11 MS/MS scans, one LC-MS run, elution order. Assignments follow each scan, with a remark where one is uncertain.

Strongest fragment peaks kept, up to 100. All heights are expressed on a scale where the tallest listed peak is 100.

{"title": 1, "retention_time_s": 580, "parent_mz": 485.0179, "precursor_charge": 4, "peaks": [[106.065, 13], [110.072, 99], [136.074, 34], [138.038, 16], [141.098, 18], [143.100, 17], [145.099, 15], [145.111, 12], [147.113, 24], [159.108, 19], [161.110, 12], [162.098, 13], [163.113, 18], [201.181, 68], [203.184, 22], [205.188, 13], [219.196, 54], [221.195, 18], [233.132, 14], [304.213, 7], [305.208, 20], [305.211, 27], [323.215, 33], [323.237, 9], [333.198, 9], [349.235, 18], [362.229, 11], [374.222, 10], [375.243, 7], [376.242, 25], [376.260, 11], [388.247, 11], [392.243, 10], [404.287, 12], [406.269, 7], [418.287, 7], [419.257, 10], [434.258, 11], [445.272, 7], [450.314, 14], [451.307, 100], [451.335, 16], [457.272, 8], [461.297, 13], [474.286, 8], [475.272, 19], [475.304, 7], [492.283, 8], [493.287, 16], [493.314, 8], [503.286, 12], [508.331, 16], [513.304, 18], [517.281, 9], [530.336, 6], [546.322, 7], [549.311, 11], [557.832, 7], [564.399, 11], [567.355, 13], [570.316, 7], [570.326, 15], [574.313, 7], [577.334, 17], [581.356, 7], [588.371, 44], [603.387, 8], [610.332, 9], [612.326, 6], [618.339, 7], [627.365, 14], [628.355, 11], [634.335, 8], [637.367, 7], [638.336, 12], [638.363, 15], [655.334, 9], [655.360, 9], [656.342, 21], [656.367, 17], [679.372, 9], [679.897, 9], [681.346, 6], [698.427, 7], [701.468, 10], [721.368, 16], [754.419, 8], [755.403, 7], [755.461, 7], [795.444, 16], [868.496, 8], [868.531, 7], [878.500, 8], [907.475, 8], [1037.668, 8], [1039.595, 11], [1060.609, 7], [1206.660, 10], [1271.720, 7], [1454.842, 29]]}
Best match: unassigned
Neutral mass: 1936.042 Da

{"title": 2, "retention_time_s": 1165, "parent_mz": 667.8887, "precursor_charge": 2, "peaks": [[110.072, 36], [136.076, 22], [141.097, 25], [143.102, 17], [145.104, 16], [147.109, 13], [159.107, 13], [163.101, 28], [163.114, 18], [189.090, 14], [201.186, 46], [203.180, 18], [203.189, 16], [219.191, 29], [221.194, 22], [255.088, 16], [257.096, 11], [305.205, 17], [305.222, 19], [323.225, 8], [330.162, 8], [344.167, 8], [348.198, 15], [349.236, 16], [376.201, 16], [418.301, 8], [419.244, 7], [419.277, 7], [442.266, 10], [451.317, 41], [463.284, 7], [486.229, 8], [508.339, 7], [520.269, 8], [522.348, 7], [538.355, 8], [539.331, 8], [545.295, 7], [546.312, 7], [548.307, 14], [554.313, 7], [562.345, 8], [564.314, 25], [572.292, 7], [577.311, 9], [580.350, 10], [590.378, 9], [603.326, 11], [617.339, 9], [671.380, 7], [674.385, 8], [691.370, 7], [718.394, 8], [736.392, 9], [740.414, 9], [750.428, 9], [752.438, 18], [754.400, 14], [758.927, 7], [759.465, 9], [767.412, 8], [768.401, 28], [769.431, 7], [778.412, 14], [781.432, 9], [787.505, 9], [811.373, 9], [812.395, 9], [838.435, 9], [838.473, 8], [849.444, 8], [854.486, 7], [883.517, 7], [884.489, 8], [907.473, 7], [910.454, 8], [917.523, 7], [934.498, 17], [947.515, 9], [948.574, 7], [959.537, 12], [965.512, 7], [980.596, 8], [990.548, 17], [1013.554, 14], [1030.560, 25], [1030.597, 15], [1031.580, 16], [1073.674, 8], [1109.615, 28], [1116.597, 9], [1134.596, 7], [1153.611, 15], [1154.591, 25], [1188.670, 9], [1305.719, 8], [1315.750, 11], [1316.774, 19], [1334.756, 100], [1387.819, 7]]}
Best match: unassigned
Neutral mass: 1333.763 Da

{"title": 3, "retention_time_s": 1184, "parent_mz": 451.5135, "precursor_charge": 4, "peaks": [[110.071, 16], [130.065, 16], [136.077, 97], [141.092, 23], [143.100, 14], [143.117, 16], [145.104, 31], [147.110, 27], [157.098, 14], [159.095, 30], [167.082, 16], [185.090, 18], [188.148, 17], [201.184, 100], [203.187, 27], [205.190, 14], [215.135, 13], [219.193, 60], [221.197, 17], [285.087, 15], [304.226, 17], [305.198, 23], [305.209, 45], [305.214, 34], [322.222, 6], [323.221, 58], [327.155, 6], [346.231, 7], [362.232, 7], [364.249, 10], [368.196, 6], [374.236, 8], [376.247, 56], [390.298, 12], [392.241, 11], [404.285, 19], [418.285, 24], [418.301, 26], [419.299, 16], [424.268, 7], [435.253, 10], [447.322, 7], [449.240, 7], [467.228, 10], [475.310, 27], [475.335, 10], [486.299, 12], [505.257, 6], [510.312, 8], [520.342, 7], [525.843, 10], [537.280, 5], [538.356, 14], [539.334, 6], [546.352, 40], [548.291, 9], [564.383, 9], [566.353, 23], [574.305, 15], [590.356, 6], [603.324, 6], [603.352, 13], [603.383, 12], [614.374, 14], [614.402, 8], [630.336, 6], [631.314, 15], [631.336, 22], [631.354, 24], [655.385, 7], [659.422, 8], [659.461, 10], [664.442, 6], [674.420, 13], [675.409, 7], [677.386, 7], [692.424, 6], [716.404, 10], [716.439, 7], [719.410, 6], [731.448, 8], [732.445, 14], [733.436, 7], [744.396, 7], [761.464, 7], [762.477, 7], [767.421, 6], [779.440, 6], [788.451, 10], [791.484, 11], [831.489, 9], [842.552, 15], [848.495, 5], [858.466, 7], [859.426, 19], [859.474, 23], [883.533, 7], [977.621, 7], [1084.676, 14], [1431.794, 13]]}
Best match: not identified
Neutral mass: 1802.025 Da

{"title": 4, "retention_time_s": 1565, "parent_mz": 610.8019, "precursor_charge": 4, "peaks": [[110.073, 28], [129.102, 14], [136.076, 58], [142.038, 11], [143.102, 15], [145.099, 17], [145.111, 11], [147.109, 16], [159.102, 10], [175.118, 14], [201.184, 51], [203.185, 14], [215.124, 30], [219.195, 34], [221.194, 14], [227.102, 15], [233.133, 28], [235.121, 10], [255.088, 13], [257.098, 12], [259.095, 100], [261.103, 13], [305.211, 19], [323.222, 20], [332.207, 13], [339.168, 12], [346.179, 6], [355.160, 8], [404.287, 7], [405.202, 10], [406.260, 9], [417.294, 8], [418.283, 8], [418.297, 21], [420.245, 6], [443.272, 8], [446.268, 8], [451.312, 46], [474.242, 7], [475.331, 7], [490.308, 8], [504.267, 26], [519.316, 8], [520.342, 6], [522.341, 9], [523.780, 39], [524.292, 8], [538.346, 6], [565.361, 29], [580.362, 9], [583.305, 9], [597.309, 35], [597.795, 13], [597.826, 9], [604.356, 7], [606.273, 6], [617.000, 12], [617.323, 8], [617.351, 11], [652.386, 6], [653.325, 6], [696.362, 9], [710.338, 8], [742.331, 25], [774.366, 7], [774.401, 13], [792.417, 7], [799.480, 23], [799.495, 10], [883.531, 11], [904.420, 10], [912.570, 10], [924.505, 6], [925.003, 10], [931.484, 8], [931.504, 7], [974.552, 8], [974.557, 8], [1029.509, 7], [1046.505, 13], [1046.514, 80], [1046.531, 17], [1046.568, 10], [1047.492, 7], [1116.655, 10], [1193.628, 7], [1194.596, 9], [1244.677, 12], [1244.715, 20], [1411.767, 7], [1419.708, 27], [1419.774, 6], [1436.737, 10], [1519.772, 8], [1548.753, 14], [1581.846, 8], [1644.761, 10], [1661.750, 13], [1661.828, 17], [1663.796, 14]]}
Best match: [iTRAQ8plex]-LEGGGAEAGSEQRYNDLLTR
Assignment confidence: 25%
Neutral mass: 2439.178 Da
Identified fragments: 175.118 -> y1+; 617.351 -> y5+; 418.297 -> b1+; 604.356 -> b3+; 1046.531 -> b9+; 136.076 -> immonium Y; 305.211 -> whole tag

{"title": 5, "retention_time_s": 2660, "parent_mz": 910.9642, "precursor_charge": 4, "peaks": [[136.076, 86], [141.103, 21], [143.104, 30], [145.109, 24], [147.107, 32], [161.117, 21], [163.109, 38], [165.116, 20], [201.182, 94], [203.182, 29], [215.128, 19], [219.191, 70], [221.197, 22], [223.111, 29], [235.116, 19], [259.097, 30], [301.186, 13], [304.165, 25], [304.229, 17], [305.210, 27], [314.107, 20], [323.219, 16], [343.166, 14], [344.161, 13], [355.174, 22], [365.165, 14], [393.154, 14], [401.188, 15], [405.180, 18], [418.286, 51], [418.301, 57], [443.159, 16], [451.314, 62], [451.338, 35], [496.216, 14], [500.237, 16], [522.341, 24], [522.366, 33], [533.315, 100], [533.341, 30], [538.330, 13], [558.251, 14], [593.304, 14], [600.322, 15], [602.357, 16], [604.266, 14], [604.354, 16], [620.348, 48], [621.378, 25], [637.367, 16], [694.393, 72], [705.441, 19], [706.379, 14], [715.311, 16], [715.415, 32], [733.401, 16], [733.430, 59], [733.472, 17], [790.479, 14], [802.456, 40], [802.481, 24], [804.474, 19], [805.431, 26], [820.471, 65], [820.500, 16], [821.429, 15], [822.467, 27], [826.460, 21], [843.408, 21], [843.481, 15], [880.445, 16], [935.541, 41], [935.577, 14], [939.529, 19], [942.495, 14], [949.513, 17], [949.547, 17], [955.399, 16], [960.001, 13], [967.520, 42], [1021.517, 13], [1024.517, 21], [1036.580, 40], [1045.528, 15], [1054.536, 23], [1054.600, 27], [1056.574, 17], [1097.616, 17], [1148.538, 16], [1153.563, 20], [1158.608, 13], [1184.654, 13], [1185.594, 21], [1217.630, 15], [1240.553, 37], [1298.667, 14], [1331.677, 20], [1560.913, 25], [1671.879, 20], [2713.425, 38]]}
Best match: [iTRAQ8plex]-LVSESNDADVSLIELSDVPGGAEGFELAAK[iTRAQ8plex]
Assignment confidence: 30%
Neutral mass: 3639.828 Da
Identified fragments: 451.314 -> y1+; 522.366 -> y2+; 620.348 -> y9++; 418.301 -> b1+; 733.430 -> b4+; 820.471 -> b5+; 802.456 -> b5-H2O+; 705.441 -> a4+; 305.210 -> whole tag

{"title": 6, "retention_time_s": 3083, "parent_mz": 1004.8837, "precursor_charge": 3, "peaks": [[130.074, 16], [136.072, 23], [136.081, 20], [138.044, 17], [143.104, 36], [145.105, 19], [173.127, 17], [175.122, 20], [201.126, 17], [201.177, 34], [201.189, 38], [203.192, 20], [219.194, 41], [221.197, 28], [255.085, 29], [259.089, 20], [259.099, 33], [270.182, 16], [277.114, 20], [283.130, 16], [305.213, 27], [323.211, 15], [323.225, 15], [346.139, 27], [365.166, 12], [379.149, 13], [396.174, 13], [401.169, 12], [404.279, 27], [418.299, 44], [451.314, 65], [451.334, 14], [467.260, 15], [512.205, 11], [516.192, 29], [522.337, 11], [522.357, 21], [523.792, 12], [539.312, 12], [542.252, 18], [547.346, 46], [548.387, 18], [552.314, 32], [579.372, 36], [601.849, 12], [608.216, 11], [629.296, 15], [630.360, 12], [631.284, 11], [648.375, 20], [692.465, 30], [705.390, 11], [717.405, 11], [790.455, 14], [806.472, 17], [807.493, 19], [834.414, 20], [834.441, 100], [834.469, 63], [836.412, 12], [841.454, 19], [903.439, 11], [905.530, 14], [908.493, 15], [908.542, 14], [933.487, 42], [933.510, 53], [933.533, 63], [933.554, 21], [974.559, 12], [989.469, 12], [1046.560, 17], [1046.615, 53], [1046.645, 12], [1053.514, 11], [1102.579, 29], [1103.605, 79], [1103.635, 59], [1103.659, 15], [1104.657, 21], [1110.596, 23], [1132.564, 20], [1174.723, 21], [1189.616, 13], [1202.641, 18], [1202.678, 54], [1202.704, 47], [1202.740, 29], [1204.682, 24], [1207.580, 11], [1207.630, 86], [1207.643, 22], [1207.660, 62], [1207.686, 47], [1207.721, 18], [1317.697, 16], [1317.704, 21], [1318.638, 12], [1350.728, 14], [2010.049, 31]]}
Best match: [iTRAQ8plex]-GSVAEGAGLGELYEEAIASGFLLVISR
Assignment confidence: 35%
Neutral mass: 3011.629 Da
Identified fragments: 175.122 -> y1+; 834.441 -> y15++; 933.487 -> b8+; 1046.560 -> b9+; 1103.605 -> b10+; 974.559 -> y9-NH3+; 1317.697 -> y26-NH3++; 305.213 -> whole tag
Another precursor seems to contribute: [iTRAQ8plex]-LETGEVIGVFESIQPSDTDLGAK[iTRAQ8plex], 3+, precursor 1005.22. Ions: 451.314 -> y1+; 579.372 -> y3+; 933.510 -> b6+; 1202.678 -> b9+; 1207.643 -> y9+

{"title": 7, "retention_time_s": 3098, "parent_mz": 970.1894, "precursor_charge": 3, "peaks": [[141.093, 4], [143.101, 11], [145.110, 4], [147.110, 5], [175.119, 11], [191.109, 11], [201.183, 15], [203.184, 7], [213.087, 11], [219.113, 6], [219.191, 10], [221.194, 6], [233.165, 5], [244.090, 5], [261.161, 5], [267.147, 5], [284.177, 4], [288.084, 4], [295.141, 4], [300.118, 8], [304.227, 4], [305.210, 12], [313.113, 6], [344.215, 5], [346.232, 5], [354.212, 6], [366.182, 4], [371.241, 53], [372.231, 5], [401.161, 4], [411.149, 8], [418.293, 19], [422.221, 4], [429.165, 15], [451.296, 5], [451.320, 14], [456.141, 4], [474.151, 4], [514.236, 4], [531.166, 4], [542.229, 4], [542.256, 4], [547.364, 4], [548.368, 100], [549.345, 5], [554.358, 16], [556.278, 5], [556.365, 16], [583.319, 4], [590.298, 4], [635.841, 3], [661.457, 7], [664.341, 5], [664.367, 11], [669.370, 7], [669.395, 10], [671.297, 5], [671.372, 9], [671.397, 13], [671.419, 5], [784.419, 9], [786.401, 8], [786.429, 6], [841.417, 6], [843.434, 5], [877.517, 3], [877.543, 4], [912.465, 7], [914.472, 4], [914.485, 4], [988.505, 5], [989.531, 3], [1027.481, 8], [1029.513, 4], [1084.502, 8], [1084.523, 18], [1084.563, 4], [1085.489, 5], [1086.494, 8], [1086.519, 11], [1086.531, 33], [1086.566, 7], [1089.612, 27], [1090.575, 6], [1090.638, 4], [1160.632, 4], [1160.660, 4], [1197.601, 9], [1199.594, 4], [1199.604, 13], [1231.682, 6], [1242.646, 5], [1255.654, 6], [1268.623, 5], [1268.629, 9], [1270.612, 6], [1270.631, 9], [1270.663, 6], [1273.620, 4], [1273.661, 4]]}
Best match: not identified
Neutral mass: 2907.546 Da

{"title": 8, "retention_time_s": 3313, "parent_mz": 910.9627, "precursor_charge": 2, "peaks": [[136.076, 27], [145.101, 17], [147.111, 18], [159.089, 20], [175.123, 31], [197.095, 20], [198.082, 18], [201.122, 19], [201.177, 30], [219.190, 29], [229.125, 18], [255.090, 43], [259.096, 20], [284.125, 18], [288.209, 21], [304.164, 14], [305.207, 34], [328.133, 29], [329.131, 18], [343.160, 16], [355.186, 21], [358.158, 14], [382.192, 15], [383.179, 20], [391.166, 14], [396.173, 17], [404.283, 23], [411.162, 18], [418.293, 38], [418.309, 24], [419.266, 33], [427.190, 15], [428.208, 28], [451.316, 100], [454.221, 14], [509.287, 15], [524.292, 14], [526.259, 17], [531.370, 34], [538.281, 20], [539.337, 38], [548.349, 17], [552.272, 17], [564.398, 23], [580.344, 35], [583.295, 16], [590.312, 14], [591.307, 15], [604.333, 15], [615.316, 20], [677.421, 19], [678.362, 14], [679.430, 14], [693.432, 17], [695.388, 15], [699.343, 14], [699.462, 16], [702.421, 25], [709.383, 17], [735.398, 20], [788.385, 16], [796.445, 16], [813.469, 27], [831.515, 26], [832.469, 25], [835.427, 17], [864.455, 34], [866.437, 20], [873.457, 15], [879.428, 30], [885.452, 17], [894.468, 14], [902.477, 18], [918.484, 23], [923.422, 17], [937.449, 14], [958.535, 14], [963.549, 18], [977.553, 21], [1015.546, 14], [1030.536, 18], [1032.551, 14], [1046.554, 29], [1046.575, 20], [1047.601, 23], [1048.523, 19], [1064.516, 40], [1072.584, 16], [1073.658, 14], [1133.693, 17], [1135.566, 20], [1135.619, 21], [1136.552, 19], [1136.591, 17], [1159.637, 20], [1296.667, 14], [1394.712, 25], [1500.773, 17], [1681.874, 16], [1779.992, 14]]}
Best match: no peptide assigned
Neutral mass: 1819.911 Da

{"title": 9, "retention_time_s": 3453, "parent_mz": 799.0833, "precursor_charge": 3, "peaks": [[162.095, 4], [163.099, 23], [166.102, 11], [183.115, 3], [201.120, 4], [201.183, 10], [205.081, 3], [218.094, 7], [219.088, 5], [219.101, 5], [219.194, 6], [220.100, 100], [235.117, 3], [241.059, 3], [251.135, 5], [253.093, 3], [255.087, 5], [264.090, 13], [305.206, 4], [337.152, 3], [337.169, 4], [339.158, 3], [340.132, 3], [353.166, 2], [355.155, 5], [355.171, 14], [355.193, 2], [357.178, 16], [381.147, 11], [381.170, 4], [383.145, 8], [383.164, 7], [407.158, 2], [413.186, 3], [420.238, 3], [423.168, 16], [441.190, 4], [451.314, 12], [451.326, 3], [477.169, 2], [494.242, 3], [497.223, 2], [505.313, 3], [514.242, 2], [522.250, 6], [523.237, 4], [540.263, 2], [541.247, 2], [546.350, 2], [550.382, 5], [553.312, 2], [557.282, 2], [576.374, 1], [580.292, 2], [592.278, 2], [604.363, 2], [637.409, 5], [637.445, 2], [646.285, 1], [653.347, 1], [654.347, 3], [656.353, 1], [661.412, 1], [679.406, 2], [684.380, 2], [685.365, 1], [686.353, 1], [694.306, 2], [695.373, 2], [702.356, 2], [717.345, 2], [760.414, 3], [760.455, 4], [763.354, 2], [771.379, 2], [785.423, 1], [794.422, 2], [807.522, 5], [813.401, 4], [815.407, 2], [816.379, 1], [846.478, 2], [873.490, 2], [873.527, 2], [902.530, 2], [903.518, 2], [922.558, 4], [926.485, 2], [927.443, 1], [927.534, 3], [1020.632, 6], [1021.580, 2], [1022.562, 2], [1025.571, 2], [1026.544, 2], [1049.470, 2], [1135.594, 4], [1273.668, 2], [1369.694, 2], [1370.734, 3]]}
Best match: [iTRAQ8plex]-QNHEVNFSNPASSEVK[iTRAQ8plex]
Assignment confidence: 45%
Neutral mass: 2394.228 Da
Identified fragments: 451.314 -> y1+; 550.382 -> y2+; 1021.580 -> y7+; 685.365 -> y10++; 684.380 -> b3+; 813.401 -> b4+; 1026.544 -> b6+; 815.407 -> b12++; 661.412 -> y3-H2O+; 785.423 -> a4+

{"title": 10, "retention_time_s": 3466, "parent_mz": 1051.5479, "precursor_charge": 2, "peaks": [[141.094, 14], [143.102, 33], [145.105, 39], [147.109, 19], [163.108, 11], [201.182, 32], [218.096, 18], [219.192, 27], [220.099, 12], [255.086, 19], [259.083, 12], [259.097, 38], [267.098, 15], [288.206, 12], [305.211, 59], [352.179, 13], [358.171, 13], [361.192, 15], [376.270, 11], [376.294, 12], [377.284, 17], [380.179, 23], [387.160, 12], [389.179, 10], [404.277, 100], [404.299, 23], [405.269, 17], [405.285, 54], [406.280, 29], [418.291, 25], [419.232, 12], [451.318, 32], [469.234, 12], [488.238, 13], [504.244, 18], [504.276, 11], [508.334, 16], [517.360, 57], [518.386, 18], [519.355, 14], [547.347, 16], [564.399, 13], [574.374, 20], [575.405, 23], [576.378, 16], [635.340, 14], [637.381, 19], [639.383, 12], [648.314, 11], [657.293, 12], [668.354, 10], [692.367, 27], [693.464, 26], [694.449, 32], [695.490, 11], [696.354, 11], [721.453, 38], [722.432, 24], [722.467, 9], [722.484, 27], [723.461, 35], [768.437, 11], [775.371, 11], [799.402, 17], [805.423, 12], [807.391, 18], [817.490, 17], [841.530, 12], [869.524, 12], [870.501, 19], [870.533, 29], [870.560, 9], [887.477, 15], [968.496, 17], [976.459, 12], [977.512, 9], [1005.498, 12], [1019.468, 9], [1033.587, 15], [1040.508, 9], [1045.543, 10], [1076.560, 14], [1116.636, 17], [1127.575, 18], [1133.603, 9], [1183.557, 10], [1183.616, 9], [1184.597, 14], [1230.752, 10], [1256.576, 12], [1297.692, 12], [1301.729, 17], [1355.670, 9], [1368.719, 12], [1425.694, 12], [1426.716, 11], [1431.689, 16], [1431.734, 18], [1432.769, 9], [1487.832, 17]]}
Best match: not identified
Neutral mass: 2101.081 Da

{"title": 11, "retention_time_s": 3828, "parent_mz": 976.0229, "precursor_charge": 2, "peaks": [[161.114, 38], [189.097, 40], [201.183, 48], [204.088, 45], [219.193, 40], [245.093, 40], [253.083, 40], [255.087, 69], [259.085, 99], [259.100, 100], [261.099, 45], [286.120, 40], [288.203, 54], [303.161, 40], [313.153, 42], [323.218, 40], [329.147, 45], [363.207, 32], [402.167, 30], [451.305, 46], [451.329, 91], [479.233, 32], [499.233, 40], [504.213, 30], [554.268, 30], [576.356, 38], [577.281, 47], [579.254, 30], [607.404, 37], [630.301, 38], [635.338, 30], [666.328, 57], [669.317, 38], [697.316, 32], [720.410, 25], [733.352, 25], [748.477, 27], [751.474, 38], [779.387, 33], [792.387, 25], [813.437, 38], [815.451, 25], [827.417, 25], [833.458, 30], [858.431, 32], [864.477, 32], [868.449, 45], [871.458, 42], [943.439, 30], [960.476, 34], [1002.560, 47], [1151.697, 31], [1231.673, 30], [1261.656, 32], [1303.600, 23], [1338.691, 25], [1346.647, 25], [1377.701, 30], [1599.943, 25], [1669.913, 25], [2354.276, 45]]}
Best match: unidentified
Neutral mass: 1950.031 Da

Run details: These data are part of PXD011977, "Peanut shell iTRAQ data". Sample origin: Arachis hypogaea. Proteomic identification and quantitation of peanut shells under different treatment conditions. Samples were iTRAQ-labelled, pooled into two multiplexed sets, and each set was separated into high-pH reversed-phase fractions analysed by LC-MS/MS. Sample conditions: run type: fraction series; material: shell; extract: high-pH reversed-phase peptide fraction; itraq channels: mixed treatment conditions. Protein cleavage by trypsin. Mass spectrometer used: TripleTOF 5600.